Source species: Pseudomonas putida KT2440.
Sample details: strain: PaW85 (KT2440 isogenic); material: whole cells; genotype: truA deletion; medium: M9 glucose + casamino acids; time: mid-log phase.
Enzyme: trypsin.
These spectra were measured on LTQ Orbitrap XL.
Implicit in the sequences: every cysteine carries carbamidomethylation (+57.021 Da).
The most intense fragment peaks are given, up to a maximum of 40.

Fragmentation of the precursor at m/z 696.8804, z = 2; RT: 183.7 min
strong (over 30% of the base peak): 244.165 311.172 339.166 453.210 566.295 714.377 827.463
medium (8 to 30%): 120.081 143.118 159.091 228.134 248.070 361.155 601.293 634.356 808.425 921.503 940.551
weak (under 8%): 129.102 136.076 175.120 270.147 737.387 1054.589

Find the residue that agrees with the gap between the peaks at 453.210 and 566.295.
Delta = 113.085; match: leucine or isoleucine (L/I) (residue mass 113.084).

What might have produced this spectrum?
(-17.03)-QGGINLILNNEPK, probability 99%

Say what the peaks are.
{"244.165": "y2", "601.293": "y5", "714.377": "y6", "827.463": "y7", "940.551": "y8", "1054.589": "y9", "339.166": "b4", "453.210": "b5", "566.295": "b6", "129.102": "y1-H2O", "311.172": "a4", "228.134": "internal IN"}